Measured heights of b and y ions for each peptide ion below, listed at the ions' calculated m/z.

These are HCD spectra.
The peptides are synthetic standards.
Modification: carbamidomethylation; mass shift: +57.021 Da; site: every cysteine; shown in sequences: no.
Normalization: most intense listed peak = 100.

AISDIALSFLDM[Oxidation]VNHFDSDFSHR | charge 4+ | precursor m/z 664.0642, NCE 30
<pre>
{175.119, 9.00} [y1+]
{185.128, 66.99} [b2+]
{272.160, 11.00} [b3+]
{312.178, 4.00} [y2+]
{374.672, 1.00} [y6++]
{387.187, 62.99} [b4+]
{399.210, 7.00} [y3+]
{500.271, 16.00} [b5+]
{546.278, 20.00} [y4+]
{571.309, 9.00} [b6+]
{574.249, 5.00} [y9++]
{579.255, 6.00} [y14+++]
{628.277, 6.00} [y15+++]
{631.271, 10.00} [y10++]
{657.288, 6.00} [y16+++]
{661.305, 3.00} [y5+]
{680.805, 7.00} [y11++]
{684.393, 3.00} [b7+]
{694.983, 3.00} [y17+++]
{718.662, 1.00} [y18+++]
{748.337, 12.00} [y6+]
{754.323, 18.99} [y12++]
{756.357, 1.00} [y19+++]
{811.836, 64.01} [y13++]
{863.364, 9.00} [y7+]
{868.378, 50.98} [y14++]
{941.912, 42.99} [y15++]
{985.429, 100.00} [y16++]
{1041.971, 37.99} [y17++]
{1077.489, 33.01} [y18++]
{1134.031, 1.00} [y19++]
{1147.492, 6.00} [y9+]
{1261.534, 6.00} [y10+]
{1360.603, 3.00} [y11+]
</pre>

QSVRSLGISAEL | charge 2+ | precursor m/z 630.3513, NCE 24
<pre>
{132.102, 16.48} [y1+]
{216.098, 4.39} [b2+]
{261.145, 38.45} [y2+]
{315.166, 3.30} [b3+]
{332.182, 13.18} [y3+]
{364.706, 2.20} [b7++]
{419.214, 32.96} [y4+]
{421.248, 10.99} [b8++]
{464.764, 28.56} [b9++]
{471.267, 4.39} [b4+]
{500.283, 25.27} [b10++]
{532.298, 3.30} [y5+]
{558.299, 3.30} [b5+]
{564.804, 100.00} [b11++]
{589.319, 5.49} [y6+]
{671.383, 21.97} [b6+]
{702.403, 2.20} [y7+]
{728.405, 10.99} [b7+]
{841.489, 83.50} [b8+]
{928.521, 27.47} [b9+]
{945.536, 3.30} [y9+]
{999.558, 59.33} [b10+]
{1044.605, 3.30} [y10+]
{1128.601, 16.48} [b11+]
{1131.637, 2.20} [y11+]
</pre>

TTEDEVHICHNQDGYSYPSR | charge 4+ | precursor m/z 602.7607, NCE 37
<pre>
{175.119, 17.00} [y1+]
{180.106, 12.00} [y3++]
{203.103, 42.99} [b2+]
{261.637, 2.00} [y4++]
{262.151, 11.00} [y2+]
{332.145, 2.00} [b3+]
{359.204, 100.00} [y3+]
{446.191, 2.00} [b11+++]
{447.172, 4.00} [b4+]
{522.267, 34.01} [y4+]
{578.586, 2.00} [y14+++]
{609.299, 87.99} [y5+]
{662.289, 15.00} [y11++]
{668.783, 2.00} [b11++]
{675.283, 2.00} [b6+]
{742.305, 5.00} [y12++]
{772.362, 18.99} [y6+]
{790.326, 8.00} [b13++]
{798.847, 7.00} [y13++]
{812.342, 4.00} [b7+]
{818.836, 3.00} [b14++]
{829.384, 62.01} [y7+]
{867.376, 15.00} [y14++]
{916.910, 4.00} [y15++]
{925.426, 2.00} [b8+]
{944.411, 35.01} [y8+]
{981.432, 2.00} [y16++]
{1038.945, 3.00} [y17++]
{1072.469, 14.00} [y9+]
{1085.457, 2.00} [b9+]
{1186.512, 10.00} [y10+]
{1323.571, 5.00} [y11+]
{1483.602, 7.00} [y12+]
{1596.686, 1.00} [y13+]
</pre>

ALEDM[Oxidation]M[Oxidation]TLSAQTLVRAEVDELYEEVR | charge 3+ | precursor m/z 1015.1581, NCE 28
<pre>
{175.119, 11.47} [y1+]
{185.128, 22.95} [b2+]
{274.187, 8.20} [y2+]
{754.373, 13.11} [y12++]
{803.907, 13.11} [y13++]
{860.449, 9.84} [y14++]
{910.973, 14.76} [y15++]
{937.463, 16.39} [y7+]
{975.002, 19.68} [y16++]
{996.492, 4.92} [b18++]
{1010.521, 34.42} [y17++]
{1052.490, 6.56} [y8+]
{1054.037, 100.00} [y18++]
{1110.579, 47.53} [y19++]
{1151.558, 9.84} [y9+]
{1161.103, 50.83} [y20++]
{1234.620, 22.95} [y21++]
{1308.138, 4.92} [y22++]
{1365.652, 18.03} [y23++]
{1437.660, 4.92} [b13+]
</pre>